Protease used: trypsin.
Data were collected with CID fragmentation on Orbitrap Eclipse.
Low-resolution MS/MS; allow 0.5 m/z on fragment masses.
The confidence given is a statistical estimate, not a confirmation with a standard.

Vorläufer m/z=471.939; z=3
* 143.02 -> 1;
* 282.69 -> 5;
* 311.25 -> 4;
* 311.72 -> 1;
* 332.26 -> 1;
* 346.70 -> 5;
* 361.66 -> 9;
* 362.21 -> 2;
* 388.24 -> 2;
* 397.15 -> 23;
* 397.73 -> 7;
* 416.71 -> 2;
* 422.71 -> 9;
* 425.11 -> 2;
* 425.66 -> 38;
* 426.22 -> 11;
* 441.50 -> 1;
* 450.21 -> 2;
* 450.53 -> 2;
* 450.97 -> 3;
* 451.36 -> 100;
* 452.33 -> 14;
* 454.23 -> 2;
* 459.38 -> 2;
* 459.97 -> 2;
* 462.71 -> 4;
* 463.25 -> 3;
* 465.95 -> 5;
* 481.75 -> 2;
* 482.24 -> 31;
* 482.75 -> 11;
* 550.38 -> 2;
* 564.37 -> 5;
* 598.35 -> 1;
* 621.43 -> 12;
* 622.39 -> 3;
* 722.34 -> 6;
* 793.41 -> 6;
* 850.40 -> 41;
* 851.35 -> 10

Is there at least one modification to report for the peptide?
Yes. Modification entry: a TMTpro tag on the N-terminus, carbamidomethylation on C2 and a TMTpro tag on K8.

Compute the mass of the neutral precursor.
The calculation (m/z − 1.00728) × 3 returns 1412.795 Da.

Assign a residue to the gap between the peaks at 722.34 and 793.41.
Difference 71.07, in line with alanine (A) (residue mass 71.04).

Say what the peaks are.
y1 +K[+304.2071] (451.36) | y2 +I (564.37) | y2++ (282.69) | y3 +G (621.43) | y3++ (311.25) | y4++ +A (346.70) | b4 (722.34) | b4++ (361.66) | b5 +A (793.41) | b5++ (397.15) | b6 +G (850.40) | b6++ (425.66) | b7++ +I (482.24) | b5-H2O++ (388.24) | b6-H2O++ (416.71) | p-H2O+++ (465.95) | y1 isotope (452.33) | y3 isotope (622.39) | b6 isotope (851.35)

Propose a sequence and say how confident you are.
{"[+304.2071]-AC[+57.0215]DAAGIK[+304.2071]": 0.99}

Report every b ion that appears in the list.
b4, b5, b6 and b7.

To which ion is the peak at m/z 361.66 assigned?
mz=361.66; ion=b4++; description=the first 4 residues (ACDA), charge 2+

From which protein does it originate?
L-arabinose-binding periplasmic protein AraF (KY5_6183, A0A291QHL6), residues 358 to 365.